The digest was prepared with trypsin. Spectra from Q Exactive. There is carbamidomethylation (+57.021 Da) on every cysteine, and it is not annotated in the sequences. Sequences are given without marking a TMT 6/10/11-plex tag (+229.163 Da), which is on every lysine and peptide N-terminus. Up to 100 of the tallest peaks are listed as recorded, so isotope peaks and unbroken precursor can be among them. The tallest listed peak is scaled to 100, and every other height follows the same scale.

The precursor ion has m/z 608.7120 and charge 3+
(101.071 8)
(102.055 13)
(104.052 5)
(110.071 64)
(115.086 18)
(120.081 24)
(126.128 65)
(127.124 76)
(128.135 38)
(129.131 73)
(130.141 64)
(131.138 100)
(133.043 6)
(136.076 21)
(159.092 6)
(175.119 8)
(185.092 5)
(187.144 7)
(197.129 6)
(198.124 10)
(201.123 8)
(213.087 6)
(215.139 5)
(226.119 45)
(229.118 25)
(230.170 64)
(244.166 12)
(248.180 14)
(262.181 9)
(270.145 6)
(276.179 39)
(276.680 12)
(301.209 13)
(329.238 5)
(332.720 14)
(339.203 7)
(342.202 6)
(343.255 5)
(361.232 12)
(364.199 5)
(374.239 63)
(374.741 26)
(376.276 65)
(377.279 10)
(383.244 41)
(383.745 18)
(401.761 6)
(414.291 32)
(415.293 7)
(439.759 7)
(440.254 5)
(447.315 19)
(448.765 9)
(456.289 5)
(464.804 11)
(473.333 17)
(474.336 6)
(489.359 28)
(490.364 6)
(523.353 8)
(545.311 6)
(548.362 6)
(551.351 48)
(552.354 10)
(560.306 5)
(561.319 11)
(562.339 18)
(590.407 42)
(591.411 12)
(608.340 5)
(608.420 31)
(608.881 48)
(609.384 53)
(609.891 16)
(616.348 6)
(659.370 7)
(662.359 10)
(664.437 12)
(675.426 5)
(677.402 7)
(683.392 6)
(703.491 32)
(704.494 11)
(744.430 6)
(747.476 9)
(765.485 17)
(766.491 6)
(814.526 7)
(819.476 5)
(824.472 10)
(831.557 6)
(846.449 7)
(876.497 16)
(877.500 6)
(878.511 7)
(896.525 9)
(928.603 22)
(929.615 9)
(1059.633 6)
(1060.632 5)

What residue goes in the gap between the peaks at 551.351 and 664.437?
Peak-to-peak difference 113.086; matches leucine or isoleucine (L/I), residue mass 113.084.

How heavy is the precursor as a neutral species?
Subtract 1.00728 from the m/z and multiply the result by 3: 1823.114 Da.

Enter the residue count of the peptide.
12 amino acid residues.

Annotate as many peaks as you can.
y1 +K at 376.276, y2 +L at 489.359, y3 +T at 590.407, y4 +L at 703.491, y5 +Q at 831.557, y6 +P at 928.603, y6 2+ at 464.804, y7 +M at 1059.633, b1 +A at 301.209, b2 +I at 414.291, b3 +H at 551.351, b3 2+ at 276.179, b4 +L at 664.437, b4 2+ at 332.720, b5 +T at 765.485, b5 2+ at 383.244, b6 +M at 896.525, b6 2+ at 448.765, b8 2+ +PQ at 561.319, y5-NH3 at 814.526, y6-NH3 2+ at 456.289, b5-H2O at 747.476, b5-H2O 2+ at 374.239, b6-H2O at 878.511, b6-H2O 2+ at 439.759, a3 at 523.353, int. LT-CO at 187.144, int. LT-H2O at 197.129, int. PQ-CO at 198.124, int. LT at 215.139, int. PQ at 226.119, int. PQL at 339.203, imm. Q at 101.071, imm. M at 104.052, imm. H at 110.071, cleaved tag at 230.170, reporter at 126.128, reporter at 127.124, reporter at 128.135, reporter at 129.131, reporter at 130.141, reporter at 131.138, b3 2+ 13C at 276.680, b5-H2O 2+ 13C at 374.741, y1 13C at 377.279, b5 2+ 13C at 383.745, b2 13C at 415.293, y2 13C at 490.364, b3 13C at 552.354, y3 13C at 591.411, y4 13C at 704.494, b5 13C at 766.491, y7 13C at 1060.632

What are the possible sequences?
AIHLTMPQLTLK
Confidence: 99%

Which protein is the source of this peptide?
Angiotensinogen (AGT, P01017), residues 367 to 378; it is shared, with other genes numbering 1.